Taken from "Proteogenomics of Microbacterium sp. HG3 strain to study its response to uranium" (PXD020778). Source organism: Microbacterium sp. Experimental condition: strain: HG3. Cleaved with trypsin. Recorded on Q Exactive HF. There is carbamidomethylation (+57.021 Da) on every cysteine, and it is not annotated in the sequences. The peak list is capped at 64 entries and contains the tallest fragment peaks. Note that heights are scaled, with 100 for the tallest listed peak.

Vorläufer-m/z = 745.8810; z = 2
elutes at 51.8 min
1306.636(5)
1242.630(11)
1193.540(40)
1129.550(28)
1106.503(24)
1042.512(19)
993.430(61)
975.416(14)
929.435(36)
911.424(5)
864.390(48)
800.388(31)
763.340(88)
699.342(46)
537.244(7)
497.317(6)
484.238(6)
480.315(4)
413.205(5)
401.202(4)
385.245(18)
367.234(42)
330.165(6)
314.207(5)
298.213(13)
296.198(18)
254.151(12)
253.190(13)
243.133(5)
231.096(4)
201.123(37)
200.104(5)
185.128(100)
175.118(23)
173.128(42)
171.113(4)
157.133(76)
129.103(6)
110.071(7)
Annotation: 175.12 y1 +R | 537.24 y4 +SM[Oxidation]Q | 763.34 y6 +PE | 864.39 y7 +T | 993.43 y8 +E | 1193.54 y10 +SL | 1306.64 y11 +L | 185.13 b2 +AI | 298.21 b3 +L | 385.25 b4 +S | 699.34 y6-CH4SO | 800.39 y7-CH4SO | 929.44 y8-CH4SO | 975.42 y8-H2O | 1042.51 y9-CH4SO | 1129.55 y10-CH4SO | 1242.63 y11-CH4SO | 367.23 b4-H2O | 480.32 b5-H2O | 157.13 a2 | 173.13 int(LS-CO) | 201.12 int(LS) | 231.10 int(ET) | 243.13 int(LE) | 296.20 int(ILS-H2O) | 314.21 int(ILS) | 330.17 int(SLE)
Putative IDs:
- AILSLETPESM[Oxidation]QR [very high]
Molecular formula: C62H107N17O23S; Calculated mass: 1489.7446 Da; Precursor error: +1.9 ppm; Explained intensity: 90%; Bonds covered: 8 of 12; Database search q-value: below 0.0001; Residues whose order the peaks leave open: A1-I2, P8-E9, S10-Q12